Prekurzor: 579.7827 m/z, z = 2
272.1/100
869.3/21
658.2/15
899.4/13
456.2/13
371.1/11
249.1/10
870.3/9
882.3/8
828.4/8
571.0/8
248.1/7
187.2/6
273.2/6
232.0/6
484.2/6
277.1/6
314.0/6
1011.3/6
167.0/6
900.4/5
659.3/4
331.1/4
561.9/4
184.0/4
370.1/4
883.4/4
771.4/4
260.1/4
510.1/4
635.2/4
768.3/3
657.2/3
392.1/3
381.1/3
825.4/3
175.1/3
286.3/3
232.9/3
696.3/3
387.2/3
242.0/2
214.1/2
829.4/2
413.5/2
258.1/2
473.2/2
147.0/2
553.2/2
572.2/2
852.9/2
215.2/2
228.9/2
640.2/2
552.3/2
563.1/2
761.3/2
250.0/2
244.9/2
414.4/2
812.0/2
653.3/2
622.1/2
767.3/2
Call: QMAGISSPDPR (prob. 99%)
Mods: none | Elemental formula: C47H79N15O17S | Monoisotopic mass: 1157.5499 Da | Explained intensity: 59% | Bond coverage: 7 of 10 | Source protein: Ribosome-recycling factor (frr, D6GRA3) | Protein positions: 53-63 | Measured neutral mass: 1157.551 Da
Interpreted peaks:
- y1, 175.1
- a2, 232.0
- b2-H2O, 242.0
- b2, 260.1
- y2, 272.1
- b3-NH3, 314.0
- b3, 331.1
- b4-NH3, 371.1
- y3, 387.2
- a5, 473.2
- y5-H2O, 553.2
- y6-H2O, 640.2
- b7-H2O, 657.2
- y6, 658.2
- y6+i, 659.3
- y7, 771.4
- y8, 828.4
- y8+i, 829.4
- b9-H2O, 869.3
- y9-NH3, 882.3
- y9-NH3+i, 883.4
- y9, 899.4
- y9+i, 900.4

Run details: Material from Filifactor alocis was analysed. Recorded for this sample: material: cells; medium: fastidious anaerobe agar; time: 3 days; extract: tryptic digest (PreOmics iST). Digest: trypsin. The instrument was Orbitrap Fusion, and the fragmentation method was HCD. MS2 resolution: low (0.5 m/z tolerance).